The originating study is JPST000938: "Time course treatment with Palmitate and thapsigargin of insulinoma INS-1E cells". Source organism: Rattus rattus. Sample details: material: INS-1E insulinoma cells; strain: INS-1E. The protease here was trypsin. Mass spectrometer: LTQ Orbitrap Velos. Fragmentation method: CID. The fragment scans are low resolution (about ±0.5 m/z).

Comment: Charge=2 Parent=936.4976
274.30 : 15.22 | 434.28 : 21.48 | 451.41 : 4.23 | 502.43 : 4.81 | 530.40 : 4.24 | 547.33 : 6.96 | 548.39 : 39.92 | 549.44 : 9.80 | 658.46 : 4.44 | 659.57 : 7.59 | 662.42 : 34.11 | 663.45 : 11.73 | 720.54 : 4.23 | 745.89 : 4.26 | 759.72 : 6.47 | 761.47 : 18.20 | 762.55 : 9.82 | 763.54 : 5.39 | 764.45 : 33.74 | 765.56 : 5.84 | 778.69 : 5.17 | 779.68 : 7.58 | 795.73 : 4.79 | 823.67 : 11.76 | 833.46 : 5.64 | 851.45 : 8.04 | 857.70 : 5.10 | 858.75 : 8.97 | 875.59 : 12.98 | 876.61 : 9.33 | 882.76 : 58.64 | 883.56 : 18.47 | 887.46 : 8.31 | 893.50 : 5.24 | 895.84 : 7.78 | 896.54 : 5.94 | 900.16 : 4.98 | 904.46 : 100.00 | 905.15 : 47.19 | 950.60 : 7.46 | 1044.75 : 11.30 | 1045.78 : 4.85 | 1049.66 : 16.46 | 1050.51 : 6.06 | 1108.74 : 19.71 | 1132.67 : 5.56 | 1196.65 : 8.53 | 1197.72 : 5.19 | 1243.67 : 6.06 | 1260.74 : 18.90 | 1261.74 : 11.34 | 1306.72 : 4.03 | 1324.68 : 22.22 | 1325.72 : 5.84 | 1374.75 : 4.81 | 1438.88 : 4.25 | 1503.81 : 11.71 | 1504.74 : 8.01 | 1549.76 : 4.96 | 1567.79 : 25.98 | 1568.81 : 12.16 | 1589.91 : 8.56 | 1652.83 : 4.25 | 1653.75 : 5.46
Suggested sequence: [iTRAQ8plex]-ENTDSVVM[Oxidation]QPK[iTRAQ8plex], 0.99
Modified residues: an iTRAQ 8-plex tag on the N-terminus, oxidation on M8 and an iTRAQ 8-plex tag on K11; Error: -6.1 ppm; Intensity explained: 28%; Cleavages seen: 7 of 10; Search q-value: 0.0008; Measured neutral mass: 1870.981 Da; Stretches of unproven order: N2-D4, Q9-P10
Assignments: b(1) at 434.28, y(1) at 451.41, y(2) or b(2) at 548.39, y(3)-H2O at 658.46, y(3)-NH3 at 659.57, b(4) at 764.45, b(4) M+1 at 765.56, y(4) at 823.67, b(5)-H2O at 833.46, b(5) at 851.45, b(6) at 950.60, b(7) at 1049.66, b(7) M+1 at 1050.51, y(7) at 1108.74, b(8) at 1196.65, b(8) M+1 at 1197.72, b(9) or y(9) at 1324.68, y(10) at 1438.88